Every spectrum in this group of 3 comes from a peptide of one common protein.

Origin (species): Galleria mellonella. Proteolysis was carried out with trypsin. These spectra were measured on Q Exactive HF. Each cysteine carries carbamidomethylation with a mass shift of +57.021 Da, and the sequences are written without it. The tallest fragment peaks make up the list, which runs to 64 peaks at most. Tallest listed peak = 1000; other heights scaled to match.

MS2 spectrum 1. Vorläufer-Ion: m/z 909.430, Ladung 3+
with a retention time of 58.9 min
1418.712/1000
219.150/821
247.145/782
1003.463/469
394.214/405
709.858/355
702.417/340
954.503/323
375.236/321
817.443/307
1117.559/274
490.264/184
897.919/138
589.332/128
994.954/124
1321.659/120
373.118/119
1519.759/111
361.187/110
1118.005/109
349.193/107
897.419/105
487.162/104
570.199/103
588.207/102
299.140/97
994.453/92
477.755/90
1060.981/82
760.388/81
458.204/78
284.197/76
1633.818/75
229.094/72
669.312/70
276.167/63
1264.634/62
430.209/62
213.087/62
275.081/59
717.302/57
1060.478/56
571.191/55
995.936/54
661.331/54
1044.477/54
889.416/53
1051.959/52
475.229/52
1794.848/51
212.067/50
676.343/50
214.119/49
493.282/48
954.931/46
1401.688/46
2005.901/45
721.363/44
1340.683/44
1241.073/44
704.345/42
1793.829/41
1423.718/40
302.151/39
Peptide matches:
* FVFVNNPDCNTPGFYHDLVDVTR, 0.99
Marked peaks: 213.087 (internal PD); 214.119 (internal VN); 219.150 (a_2); 229.094 (internal NN); 247.145 (b_2); 275.081 (internal CN); 276.167 (y_2); 302.151 (internal PGF); 361.187 (internal FVN); 373.118 (internal PDC); 375.236 (y_3); 394.214 (b_3); 475.229 (internal FVNN); 477.755 (y_8²⁺); 487.162 (internal NPDC); 490.264 (y_4); 493.282 (b_4); 588.207 (internal PDCNT); 589.332 (y_5); 661.331 (y_11²⁺); 702.417 (y_6); 704.345 (b_6-NH3); 709.858 (y_12²⁺); 717.302 (internal PGFYHD); 721.363 (b_6); 760.388 (y_13²⁺); 817.443 (y_7); 897.419 (y_15²⁺); 897.919 (y_15²⁺ iso1); 954.503 (y_8); 954.931 (y_16²⁺); 994.453 (y_17-H2O²⁺); 994.954 (y_17-NH3²⁺); 1003.463 (y_17²⁺); 1051.959 (y_18-NH3²⁺); 1060.478 (y_18²⁺); 1060.981 (y_18²⁺ iso1); 1117.559 (y_9); 1264.634 (y_10); 1321.659 (y_11); 1401.688 (y_12-NH3); 1418.712 (y_12); 1519.759 (y_13); 1793.829 (y_15); 2005.901 (y_17)

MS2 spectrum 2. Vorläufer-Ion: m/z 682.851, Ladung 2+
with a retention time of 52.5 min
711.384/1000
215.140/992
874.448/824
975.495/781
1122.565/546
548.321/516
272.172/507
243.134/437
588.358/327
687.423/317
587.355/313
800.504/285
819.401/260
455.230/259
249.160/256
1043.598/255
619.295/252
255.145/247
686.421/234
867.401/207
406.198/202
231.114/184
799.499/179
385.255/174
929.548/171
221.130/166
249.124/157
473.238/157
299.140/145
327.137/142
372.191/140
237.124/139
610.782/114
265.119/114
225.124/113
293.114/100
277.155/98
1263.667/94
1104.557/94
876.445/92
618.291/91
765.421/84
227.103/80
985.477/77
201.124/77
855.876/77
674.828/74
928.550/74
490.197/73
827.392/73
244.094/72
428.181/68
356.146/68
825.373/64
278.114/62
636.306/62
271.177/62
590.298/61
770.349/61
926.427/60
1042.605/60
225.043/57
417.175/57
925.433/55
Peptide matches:
* ELFTYYYIPR, 0.99
Marked peaks: 215.140 (a_2); 221.130 (internal FT-CO); 225.124 (b_2-H2O); 231.114 (internal FT-H2O); 237.124 (internal TY-CO); 243.134 (b_2); 249.124 (internal FT); 249.160 (internal YI-CO); 255.145 (y_2-NH3); 265.119 (internal TY); 272.172 (y_2); 277.155 (internal YI); 299.140 (internal YY-CO); 327.137 (internal YY); 372.191 (b_3-H2O); 385.255 (y_3); 428.181 (internal TYY); 473.238 (b_4-H2O); 490.197 (internal YYY); 548.321 (y_4); 636.306 (b_5-H2O); 711.384 (y_5); 874.448 (y_6); 975.495 (y_7); 1104.557 (y_8-H2O); 1122.565 (y_8)

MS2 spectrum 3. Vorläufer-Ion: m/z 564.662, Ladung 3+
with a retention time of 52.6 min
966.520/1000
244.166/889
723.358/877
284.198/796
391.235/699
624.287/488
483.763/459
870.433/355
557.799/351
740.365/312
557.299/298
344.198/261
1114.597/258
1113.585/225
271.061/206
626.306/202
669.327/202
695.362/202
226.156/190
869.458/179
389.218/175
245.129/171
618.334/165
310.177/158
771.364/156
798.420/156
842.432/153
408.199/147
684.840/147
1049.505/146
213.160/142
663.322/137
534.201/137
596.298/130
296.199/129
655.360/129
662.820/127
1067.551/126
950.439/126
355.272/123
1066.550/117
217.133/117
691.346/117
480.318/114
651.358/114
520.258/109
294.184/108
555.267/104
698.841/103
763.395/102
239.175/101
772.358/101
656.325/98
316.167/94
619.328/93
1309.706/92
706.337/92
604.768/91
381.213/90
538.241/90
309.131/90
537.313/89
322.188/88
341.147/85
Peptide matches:
* LGIVPVFPAFNGHVPK, 0.99
Marked peaks: 226.156 (y_2-H2O); 244.166 (y_2); 284.198 (b_3); 296.199 (internal VPV); 309.131 (internal NGH); 316.167 (internal FPA); 344.198 (internal PVF); 408.199 (internal NGHV); 480.318 (b_5); 483.763 (y_9²⁺); 537.313 (y_5); 557.299 (y_10²⁺); 557.799 (y_10²⁺ iso1); 624.287 (internal PAFNGH); 651.358 (y_6); 655.360 (y_12²⁺); 798.420 (y_7); 869.458 (y_8); 966.520 (y_9); 1113.585 (y_10); 1114.597 (y_10 iso1); 1309.706 (y_12)

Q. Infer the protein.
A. Alpha-N-acetylglucosaminidase (LOC113522226, A0A6J1X2U4).

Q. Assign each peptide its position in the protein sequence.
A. LGIVPVFPAFNGHVPK (240-255), FVFVNNPDCNTPGFYHDLVDVTR (544-566), ELFTYYYIPR (664-673).

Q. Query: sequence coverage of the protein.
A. 49 of the 782 residues, or 6%.